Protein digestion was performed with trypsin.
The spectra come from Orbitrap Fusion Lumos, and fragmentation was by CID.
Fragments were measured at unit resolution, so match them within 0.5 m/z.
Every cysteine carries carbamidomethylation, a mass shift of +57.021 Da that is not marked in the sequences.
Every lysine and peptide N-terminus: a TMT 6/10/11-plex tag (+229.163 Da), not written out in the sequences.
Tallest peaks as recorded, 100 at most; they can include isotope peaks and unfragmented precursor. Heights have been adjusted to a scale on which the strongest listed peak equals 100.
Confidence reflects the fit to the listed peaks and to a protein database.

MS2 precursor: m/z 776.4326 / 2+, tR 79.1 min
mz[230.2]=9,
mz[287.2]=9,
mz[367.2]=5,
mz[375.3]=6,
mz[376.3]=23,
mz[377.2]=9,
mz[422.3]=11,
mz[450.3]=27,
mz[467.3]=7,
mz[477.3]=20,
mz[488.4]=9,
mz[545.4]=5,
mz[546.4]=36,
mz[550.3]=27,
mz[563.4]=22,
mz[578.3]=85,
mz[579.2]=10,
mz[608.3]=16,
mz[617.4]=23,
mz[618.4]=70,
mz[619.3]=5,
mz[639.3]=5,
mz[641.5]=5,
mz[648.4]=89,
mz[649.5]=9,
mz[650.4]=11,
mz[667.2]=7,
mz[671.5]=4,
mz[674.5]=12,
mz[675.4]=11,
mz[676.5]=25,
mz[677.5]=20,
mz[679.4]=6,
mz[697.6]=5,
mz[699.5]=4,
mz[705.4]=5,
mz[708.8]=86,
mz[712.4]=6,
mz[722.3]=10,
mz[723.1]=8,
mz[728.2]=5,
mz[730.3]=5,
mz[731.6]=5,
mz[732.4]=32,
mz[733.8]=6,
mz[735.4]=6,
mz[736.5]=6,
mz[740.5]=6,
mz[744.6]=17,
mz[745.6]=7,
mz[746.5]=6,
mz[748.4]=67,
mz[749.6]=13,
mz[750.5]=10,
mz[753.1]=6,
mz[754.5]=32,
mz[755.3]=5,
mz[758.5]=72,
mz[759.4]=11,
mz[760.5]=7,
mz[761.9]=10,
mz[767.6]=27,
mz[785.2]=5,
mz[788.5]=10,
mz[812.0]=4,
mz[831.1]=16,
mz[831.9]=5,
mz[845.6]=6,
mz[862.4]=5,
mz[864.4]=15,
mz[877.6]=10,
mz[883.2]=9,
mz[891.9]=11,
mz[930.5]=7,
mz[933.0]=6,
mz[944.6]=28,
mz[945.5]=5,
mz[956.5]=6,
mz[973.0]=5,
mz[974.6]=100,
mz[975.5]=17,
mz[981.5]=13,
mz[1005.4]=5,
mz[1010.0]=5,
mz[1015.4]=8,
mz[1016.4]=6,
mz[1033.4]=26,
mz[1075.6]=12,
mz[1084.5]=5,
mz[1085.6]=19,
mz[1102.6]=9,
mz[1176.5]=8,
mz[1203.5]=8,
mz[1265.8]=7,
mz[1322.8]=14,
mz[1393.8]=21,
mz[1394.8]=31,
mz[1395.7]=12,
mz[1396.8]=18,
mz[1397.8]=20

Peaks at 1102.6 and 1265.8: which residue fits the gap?
Subtraction gives 163.2, which matches the residue mass of tyrosine (Y) (163.1).

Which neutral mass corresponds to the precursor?
The value is 1550.851 Da, the product of (m/z − 1.00728) and 2.

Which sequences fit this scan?
- GYQPTPAMTK [confident, 99%]

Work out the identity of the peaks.
376.3 (y1+); 477.3 (y2+); 608.3 (y3+); 679.4 (y4+); 877.6 (y6+); 974.6 (y7+); 1102.6 (y8+); 1265.8 (y9+); 287.2 (b1+); 450.3 (b2+); 578.3 (b3+); 675.4 (b4+); 944.6 (b7+); 1075.6 (b8+); 1176.5 (b9+); 956.5 (y7-H2O+); 1084.5 (y8-H2O+); 1085.6 (y8-NH3+); 422.3 (a2+); 550.3 (a3+); 845.6 (a6+); 767.6 (prec-H2O++); 579.2 (b3+ isotope); 945.5 (b7+ isotope); 975.5 (y7+ isotope)

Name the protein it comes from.
Epidermal growth factor receptor kinase substrate 8-like protein 2 (Eps8l2, Q99K30), residues 489 to 498.

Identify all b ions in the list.
b1, b2, b3, b4, b7, b8 and b9.

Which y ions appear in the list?
y1, y2, y3, y4, y6, y7, y8 and y9.

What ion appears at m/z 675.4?
The peak at m/z 675.4 comes from b4+, that is, the first 4 residues (GYQP), charge 1+.